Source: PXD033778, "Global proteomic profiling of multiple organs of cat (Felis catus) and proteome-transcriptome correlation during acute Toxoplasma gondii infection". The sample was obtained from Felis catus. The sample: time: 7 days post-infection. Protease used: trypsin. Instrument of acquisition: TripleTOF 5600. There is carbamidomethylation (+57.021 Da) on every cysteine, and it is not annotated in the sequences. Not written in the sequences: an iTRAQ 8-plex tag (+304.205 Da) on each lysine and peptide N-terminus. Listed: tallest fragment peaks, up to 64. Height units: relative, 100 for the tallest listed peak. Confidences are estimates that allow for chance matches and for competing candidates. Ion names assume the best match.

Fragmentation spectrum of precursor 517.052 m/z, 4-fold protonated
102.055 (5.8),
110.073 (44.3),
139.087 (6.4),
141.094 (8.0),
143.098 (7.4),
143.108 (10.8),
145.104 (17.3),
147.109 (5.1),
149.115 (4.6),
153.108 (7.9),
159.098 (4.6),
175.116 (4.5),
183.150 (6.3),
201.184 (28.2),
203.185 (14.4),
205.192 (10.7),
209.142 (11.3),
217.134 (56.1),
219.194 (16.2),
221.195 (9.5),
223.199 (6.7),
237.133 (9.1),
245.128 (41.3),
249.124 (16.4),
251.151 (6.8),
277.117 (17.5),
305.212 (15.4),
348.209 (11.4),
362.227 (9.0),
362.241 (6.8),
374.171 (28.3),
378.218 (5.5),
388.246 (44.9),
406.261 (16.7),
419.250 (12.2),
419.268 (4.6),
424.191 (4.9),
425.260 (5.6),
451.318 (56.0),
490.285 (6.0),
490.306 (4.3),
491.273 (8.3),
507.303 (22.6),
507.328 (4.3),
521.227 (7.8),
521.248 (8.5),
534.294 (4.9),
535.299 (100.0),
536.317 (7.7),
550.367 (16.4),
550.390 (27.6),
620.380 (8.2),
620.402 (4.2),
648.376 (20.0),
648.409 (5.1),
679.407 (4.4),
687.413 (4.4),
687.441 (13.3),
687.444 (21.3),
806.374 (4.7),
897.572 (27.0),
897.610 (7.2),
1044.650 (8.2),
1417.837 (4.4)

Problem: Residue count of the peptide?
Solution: Residue count: 12.

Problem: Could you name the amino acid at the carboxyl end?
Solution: Lysine, written K.

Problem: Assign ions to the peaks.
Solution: 451.318 is y1 +K, 550.390 is y2 +V, 687.444 is y3 +H, 897.572 is y5 +PL, 1044.650 is y6 +F, 1417.837 is y9 +PFE, 406.261 is b1 +T, 535.299 is b2 +E, 648.376 is b3 +I, 507.303 is a2, 620.402 is a3, 374.171 is int PFE, 102.055 is Imm-E, 110.073 is Imm-H, 305.212 is cleaved tag

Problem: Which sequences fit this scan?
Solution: TEIPFEFPLHVK
Confidence: 0.99

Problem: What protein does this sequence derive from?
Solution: VPS26 endosomal protein sorting factor C (VPS26C, A0ABI7Y4C7), residues 89 to 100.